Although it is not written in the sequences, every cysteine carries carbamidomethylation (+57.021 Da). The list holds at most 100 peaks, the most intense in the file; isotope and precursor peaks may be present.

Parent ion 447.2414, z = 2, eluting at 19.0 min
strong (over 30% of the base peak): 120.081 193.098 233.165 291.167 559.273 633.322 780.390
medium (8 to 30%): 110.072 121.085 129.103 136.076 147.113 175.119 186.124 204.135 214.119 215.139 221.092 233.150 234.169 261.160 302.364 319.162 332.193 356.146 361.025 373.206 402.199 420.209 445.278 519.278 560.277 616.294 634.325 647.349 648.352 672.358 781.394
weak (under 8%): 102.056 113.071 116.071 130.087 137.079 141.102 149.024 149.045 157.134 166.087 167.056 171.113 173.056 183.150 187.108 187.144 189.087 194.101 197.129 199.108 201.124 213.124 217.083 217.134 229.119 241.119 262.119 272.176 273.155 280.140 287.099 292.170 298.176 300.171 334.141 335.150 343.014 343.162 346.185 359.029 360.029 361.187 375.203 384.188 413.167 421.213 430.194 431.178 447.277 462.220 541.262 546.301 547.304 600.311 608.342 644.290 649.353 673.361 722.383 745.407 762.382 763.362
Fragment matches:
- 147.113: y1 +K
- 204.135: y2 +G
- 291.167: y3 +S
- 420.209: y4 +E
- 519.278: y5 +V
- 633.322: y6 +N
- 780.390: y7 +F
- 261.160: b2 +LF
- 375.203: b3 +N
- 129.103: y1-H2O
- 130.087: y1-NH3
- 186.124: y2-H2O
- 187.108: y2-NH3
- 273.155: y3-H2O
- 402.199: y4-H2O
- 616.294: y6-NH3
- 762.382: y7-H2O
- 763.362: y7-NH3
- 233.165: a2
- 189.087: ES-CO internal
- 201.124: VE-CO internal
- 214.119: NV internal
- 217.083: ES internal
- 229.119: VE internal
- 262.119: FN internal
- 343.162: NVE internal
- 361.187: FNV internal
- 430.194: NVES internal
- 102.056: E immonium
- 120.081: F immonium
- 121.085: F immonium M+1
- 234.169: a2 M+1
- 292.170: y3 M+1
- 421.213: y4 M+1
- 634.325: y6 M+1
- 781.394: y7 M+1
Leading candidate: LFNVESGK, 99%
Elemental formula: C40H64N10O13
Matched intensity: 57%
Residues whose order the peaks leave open: none

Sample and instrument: Source organism: Legionella pneumophila. Digestion of the proteins employed trypsin. Instrument: Q Exactive; fragmentation: HCD.